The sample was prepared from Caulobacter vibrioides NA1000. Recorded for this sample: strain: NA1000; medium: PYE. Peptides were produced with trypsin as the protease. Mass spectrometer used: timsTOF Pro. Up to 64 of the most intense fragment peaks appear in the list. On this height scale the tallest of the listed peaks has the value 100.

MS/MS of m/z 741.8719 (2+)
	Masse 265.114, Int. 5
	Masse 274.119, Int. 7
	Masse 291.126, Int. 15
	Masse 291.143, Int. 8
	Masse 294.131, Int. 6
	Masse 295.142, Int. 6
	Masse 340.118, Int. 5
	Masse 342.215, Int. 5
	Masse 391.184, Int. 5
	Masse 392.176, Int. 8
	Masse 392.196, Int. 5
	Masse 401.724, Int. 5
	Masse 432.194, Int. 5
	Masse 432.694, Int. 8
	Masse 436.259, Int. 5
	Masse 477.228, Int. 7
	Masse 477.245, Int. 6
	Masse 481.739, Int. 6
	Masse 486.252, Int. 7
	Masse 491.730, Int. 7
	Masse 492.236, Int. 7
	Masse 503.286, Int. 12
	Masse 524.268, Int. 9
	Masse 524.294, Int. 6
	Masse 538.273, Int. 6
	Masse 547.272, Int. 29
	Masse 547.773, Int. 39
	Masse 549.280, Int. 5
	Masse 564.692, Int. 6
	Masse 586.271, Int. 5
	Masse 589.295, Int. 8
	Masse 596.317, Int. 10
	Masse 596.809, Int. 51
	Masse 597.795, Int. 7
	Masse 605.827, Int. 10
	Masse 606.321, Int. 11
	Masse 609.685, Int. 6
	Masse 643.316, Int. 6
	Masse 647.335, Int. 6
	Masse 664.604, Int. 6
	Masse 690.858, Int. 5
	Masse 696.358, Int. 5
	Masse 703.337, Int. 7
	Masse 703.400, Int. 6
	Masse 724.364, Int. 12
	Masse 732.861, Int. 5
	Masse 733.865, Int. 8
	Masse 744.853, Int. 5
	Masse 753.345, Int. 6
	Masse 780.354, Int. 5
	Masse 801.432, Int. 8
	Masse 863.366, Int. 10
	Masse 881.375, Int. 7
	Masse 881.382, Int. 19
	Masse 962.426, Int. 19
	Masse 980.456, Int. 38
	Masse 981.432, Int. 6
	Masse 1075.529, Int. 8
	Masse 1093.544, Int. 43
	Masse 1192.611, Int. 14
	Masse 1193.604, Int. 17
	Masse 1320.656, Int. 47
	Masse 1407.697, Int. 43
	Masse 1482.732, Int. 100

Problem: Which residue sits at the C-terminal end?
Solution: Glycine, written G.

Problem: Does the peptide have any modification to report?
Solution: No reportable modification.

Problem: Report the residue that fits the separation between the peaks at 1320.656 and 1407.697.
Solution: The observed gap, 87.041, agrees with the residue mass of serine (S), 87.032.

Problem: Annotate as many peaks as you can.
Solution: y3 (291.126), y5 (503.286), y7 (703.400), b3 (392.176), b5 (586.271), b7 (780.354), b8 (881.382), b9 (980.456), b10 (1093.544), b10 2+ (547.272), b11 (1192.611), b11 2+ (596.809), b12 (1320.656), b13 (1407.697), y5-NH3 (486.252), b8-H2O (863.366), b8-H2O 2+ (432.194), b10-H2O (1075.529), b10-H2O 2+ (538.273), a2 (265.114), precursor-H2O 2+ (732.861), precursor (1482.732), b10 2+ 13C (547.773)

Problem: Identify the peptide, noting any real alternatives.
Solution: EYVGHGHTVIVQSG
P(correct): 0.99

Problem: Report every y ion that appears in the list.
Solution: y3, y5 and y7.

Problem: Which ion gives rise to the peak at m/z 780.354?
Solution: That peak, m/z 780.354, is b7: the first 7 residues (EYVGHGH), charge 1+.

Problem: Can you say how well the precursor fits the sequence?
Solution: Referenced to the computed m/z of 741.8704, the error is +2.0 ppm.

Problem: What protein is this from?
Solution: Alanine dehydrogenase (CCNA_03689, A0A0H3CC84), residues 25 to 38.